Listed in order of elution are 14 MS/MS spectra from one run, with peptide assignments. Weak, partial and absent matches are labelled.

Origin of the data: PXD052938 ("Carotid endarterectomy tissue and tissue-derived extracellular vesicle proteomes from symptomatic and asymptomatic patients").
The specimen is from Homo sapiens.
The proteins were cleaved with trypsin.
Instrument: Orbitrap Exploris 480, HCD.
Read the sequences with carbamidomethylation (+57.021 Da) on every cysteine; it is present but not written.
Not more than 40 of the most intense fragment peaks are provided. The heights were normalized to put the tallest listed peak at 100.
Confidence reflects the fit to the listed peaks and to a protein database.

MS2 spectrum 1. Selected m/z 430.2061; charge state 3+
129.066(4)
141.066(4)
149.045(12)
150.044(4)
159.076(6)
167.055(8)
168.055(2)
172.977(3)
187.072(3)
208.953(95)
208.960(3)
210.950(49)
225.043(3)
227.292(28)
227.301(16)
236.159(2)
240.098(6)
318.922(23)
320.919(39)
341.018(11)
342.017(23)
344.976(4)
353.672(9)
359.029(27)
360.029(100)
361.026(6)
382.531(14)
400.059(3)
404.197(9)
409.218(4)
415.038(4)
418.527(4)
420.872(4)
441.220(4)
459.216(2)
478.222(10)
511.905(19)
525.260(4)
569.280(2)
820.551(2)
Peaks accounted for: b2+ = 240.10; y5++ = 353.67; y6++ = 404.20; y3+ = 441.22; y8++ = 525.26; y4+ = 569.28
Match: [Gln->pyro-Glu]-QQELTHQEHR (0.90)
Mods: cyclisation to pyroglutamate on the N-terminus
Order taken from the database: Q1-Q2, E3-L4, E8-R10

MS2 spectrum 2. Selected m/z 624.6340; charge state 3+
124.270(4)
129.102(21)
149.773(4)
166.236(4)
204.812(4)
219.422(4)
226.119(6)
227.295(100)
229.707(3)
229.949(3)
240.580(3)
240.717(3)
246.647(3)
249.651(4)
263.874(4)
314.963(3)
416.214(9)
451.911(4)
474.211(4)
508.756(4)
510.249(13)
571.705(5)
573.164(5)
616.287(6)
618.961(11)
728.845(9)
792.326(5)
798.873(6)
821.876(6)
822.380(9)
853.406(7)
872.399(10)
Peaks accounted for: y1-H2O+ = 129.10; b4+ = 416.21; y8++ = 510.25; y10++ = 616.29; parent-NH3+++ = 618.96; y12++ = 728.85; y6+ = 792.33; b14++ = 798.87; y14++ = 821.88; y14++ isotope = 822.38; b8+ = 853.41; y15++ = 872.40
Match: KTDAPQPDVKEEEEEK (0.90)
Mods: none
Order taken from the database: D3-A4, P5-Q6, P7-D8, V9-K10, E15-K16

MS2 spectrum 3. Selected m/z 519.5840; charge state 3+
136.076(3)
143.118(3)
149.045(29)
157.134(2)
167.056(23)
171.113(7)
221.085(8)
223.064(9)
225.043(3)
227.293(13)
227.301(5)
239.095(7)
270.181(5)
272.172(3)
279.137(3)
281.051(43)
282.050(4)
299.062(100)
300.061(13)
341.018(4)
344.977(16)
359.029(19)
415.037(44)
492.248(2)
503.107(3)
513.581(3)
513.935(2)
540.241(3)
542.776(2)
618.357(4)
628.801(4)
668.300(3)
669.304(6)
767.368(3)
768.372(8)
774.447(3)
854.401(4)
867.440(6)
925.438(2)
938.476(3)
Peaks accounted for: Imm-Y = 136.08; parent-H2O+++ = 513.58; y9++ = 542.78; y5+ = 618.36; y11++ = 628.80; y7+ = 774.45
Match: QATGDYM[Oxidation]GVSLRDK (0.90)
Mods: oxidation on M7
Order taken from the database: Q1-T3, G4-D5, Y6-M7, G8-V9, S10-K14

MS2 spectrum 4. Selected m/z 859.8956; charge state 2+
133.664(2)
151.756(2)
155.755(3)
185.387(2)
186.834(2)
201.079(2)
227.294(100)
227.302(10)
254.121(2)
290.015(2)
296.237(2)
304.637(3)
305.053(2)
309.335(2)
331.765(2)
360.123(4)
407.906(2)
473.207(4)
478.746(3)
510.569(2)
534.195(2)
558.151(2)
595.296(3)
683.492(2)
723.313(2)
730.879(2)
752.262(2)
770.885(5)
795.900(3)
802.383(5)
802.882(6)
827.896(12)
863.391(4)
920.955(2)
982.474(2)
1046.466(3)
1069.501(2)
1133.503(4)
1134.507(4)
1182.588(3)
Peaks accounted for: b3+ = 360.12; b4+ = 473.21; y15++ = 802.38; y15++ isotope = 802.88; parent-CH4SO++ = 827.90; y10-CH4SO+ = 982.47; y10+ = 1046.47; y11-CH4SO+ = 1069.50; y11+ = 1133.50; y11+ isotope = 1134.51; y12-CH4SO+ = 1182.59
Match: DPM[Oxidation]LLSGTHVM[Oxidation]EGSGR (0.90)
Mods: oxidation on M3 and oxidation on M11
Order taken from the database: P2-M3, G7-R16

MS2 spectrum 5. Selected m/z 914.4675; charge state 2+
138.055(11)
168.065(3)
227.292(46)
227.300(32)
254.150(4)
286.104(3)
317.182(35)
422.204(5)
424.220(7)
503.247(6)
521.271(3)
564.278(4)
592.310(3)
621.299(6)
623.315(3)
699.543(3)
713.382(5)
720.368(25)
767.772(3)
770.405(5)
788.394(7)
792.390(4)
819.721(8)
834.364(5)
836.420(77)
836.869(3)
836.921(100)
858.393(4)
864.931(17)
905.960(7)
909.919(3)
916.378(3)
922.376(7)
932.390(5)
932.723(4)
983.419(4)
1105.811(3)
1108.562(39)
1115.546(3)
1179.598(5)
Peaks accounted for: nothing assigned
Match: not identified

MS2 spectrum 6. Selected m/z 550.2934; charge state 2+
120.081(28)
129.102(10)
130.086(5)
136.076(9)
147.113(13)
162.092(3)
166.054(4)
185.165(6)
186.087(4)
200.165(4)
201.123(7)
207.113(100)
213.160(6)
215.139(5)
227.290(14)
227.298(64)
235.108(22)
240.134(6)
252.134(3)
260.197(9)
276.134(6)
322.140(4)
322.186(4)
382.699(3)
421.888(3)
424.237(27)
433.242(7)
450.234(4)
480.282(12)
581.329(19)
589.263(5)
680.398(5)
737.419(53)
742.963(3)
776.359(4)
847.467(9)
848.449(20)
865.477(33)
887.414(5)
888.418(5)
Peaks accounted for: Imm-F = 120.08; y1-H2O+ = 129.10; y1-NH3+ = 130.09; Imm-Y = 136.08; y1+ = 147.11; int(QG) = 186.09; int(VT) = 201.12; a2+ = 207.11; b2+ = 235.11; y2+ = 260.20; int(FQ) = 276.13; int(TGY) = 322.14; y8-H2O++ = 424.24; y8++ = 433.24; y4+ = 480.28; y5+ = 581.33; y6+ = 680.40; y7+ = 737.42; y8-H2O+ = 847.47; y8-NH3+ = 848.45; y8+ = 865.48
Match: SFQGVTGYLK (0.99)
Mods: none
Order taken from the database: S1-F2, G7-Y8

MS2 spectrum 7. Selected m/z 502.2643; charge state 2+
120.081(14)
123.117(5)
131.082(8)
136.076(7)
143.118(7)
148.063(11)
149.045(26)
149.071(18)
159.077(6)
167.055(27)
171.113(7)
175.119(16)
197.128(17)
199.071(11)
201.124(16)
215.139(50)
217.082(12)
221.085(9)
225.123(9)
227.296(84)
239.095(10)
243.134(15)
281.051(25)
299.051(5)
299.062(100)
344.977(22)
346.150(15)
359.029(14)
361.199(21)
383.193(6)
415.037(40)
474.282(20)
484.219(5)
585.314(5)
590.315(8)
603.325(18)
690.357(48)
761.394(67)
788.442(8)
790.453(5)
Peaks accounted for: y1+ = 175.12; a2+ = 215.14; b2-H2O+ = 225.12; b2+ = 243.13; y2+ = 361.20; b4-H2O+ = 383.19; y3+ = 474.28; y4-H2O+ = 585.31; y4+ = 603.33; y5+ = 690.36; y6+ = 761.39
Match: ELASELWR (0.99)
Mods: none
Order taken from the database: E1-L2

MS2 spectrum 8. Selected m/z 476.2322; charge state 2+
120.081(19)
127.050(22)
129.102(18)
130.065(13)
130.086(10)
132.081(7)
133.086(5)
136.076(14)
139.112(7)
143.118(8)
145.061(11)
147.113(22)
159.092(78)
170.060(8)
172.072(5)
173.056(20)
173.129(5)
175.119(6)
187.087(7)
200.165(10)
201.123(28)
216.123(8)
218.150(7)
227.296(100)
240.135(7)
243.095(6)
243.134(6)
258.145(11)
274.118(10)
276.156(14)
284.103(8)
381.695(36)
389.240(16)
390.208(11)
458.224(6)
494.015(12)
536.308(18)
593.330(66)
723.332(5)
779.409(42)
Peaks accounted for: Imm-F = 120.08; y1-H2O+ = 129.10; y1-NH3+ = 130.09; a2+ = 145.06; y1+ = 147.11; Imm-W = 159.09; b2+ = 173.06; int(LE) = 243.13; y2-H2O+ = 258.15; y2+ = 276.16; y6-NH3++ = 381.70; y3+ = 389.24; y6++ = 390.21; y4+ = 536.31; y5+ = 593.33; y6+ = 779.41
Match: GDWGFLEK (0.99)
Mods: none
Order taken from the database: G1-D2

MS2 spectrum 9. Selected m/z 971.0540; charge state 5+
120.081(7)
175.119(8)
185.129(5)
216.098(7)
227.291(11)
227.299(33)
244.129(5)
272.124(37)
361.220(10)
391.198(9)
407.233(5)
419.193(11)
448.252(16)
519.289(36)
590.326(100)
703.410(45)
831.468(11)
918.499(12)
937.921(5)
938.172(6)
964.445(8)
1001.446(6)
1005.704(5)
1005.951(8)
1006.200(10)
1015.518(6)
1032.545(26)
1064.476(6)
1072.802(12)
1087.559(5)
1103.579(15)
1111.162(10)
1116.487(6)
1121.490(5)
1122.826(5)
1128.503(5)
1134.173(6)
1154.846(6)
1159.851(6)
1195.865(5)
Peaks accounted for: nothing assigned
Match: not identified

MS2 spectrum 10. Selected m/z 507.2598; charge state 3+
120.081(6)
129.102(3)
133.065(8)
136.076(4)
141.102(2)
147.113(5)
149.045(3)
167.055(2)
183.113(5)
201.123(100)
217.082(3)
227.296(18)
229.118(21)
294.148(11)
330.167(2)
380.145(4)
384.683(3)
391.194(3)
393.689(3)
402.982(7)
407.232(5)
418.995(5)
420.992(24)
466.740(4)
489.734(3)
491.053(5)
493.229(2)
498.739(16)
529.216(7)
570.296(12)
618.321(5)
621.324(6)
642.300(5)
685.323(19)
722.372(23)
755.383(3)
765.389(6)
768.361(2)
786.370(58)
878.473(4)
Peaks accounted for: Imm-F = 120.08; Imm-Y = 136.08; y3+ = 391.19; b5+ = 529.22; y5+ = 618.32; b6+ = 642.30; b7+ = 755.38; y6+ = 765.39; y7+ = 878.47
Match: HGGNYLLFNLSER (0.90)
Mods: none
Order taken from the database: H1-Y5, N9-L10, S11-R13

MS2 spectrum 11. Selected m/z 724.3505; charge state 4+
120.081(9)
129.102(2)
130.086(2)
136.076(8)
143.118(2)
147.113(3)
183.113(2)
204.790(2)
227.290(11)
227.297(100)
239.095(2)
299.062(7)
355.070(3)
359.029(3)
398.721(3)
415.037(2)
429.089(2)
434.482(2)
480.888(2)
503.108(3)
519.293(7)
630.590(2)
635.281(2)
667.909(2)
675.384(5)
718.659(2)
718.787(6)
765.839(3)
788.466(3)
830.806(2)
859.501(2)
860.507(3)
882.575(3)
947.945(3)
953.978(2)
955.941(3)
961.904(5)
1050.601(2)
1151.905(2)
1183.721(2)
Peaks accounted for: Imm-F = 120.08; y1-H2O+ = 129.10; y1-NH3+ = 130.09; Imm-Y = 136.08; y1+ = 147.11; y5+ = 519.29; y7+ = 675.38; b15++ = 765.84; y8+ = 788.47; y9+ = 859.50; b18++ = 961.90
Match: FGSAM[Oxidation]AHLGDLNQDGYNDIAIGVPFAGK (0.90)
Mods: oxidation on M5
Order taken from the database: F1-G15, Y16-D18, G22-V23, P24-G27

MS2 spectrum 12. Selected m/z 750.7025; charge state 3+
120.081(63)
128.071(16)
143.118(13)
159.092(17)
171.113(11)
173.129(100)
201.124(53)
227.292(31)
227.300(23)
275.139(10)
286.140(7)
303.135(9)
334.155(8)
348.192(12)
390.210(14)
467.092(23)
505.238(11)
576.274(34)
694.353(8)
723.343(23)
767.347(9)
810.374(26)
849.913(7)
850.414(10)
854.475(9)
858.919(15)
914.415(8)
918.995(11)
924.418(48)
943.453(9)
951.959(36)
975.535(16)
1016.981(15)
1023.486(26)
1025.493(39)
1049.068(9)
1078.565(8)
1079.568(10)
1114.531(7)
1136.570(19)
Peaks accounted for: Imm-F = 120.08; Imm-W = 159.09; a2+ = 173.13; b2+ = 201.12; int(FW) = 334.16; b3+ = 348.19; y3+ = 390.21; y4+ = 505.24; y5+ = 576.27; y6+ = 723.34; y7+ = 810.37; y15-H2O++ = 849.91; y15-NH3++ = 850.41; y15++ = 858.92; y8+ = 924.42; y16-NH3++ = 943.45; y16++ = 951.96; y17-NH3++ = 1016.98; y9+ = 1023.49; y17++ = 1025.49; b9+ = 1114.53; y10+ = 1136.57
Match: SLFWENSHLLVNSFADNTR (0.99)
Mods: none
Order taken from the database: S1-L2, E5-L9, N17-R19

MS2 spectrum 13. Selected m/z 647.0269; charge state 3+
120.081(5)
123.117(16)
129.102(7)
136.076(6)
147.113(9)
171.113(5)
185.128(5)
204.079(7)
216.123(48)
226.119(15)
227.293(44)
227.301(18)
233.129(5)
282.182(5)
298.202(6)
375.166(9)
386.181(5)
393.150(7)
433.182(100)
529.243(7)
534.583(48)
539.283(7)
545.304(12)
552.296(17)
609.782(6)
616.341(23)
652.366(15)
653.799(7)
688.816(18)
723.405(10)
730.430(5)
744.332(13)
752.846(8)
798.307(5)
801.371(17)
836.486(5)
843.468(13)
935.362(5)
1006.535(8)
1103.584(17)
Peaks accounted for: Imm-Y = 136.08; b2+ = 185.13; b3+ = 282.18; int(PYN) = 375.17; int(PLAEGA) = 539.28; y4+ = 545.30; y9++ = 552.30; y5+ = 616.34; b7+ = 652.37; b8+ = 723.41; b9+ = 836.49; y7+ = 843.47; y8+ = 1006.54; y9+ = 1103.58
Match: IAPLAEGALPYNLAELQR (0.99)
Mods: none
Order taken from the database: I1-A2, L4-G7, N12-L13, E15-R18

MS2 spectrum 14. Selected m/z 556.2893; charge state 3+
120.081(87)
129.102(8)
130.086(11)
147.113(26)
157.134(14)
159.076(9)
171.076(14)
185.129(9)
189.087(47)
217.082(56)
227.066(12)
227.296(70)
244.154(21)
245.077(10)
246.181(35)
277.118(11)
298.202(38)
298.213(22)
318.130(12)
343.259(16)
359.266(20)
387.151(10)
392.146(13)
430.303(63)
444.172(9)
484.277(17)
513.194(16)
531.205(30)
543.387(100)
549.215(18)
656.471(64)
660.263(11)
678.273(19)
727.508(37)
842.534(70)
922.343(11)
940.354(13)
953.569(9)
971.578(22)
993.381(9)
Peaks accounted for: Imm-F = 120.08; y1-H2O+ = 129.10; y1-NH3+ = 130.09; y1+ = 147.11; int(AL-CO) = 157.13; int(AL) = 185.13; a2+ = 189.09; b2+ = 217.08; int(ED-H2O) = 227.07; int(ED) = 245.08; y2+ = 246.18; int(FE) = 277.12; int(ALL) = 298.21; b3+ = 318.13; y3+ = 359.27; b4-H2O+ = 387.15; int(FED) = 392.15; y4+ = 430.30; b5-H2O+ = 444.17; b6-H2O+ = 531.21; y5+ = 543.39; b6+ = 549.22; y6+ = 656.47; b7-H2O+ = 678.27; y7+ = 727.51; y8+ = 842.53; b9-H2O+ = 922.34; b9+ = 940.35; y9-H2O+ = 953.57; y9+ = 971.58; b10-H2O+ = 993.38
Match: SETSGSFEDALLAIVK (0.99)
Mods: none
Order taken from the database: S1-E2, S4-S6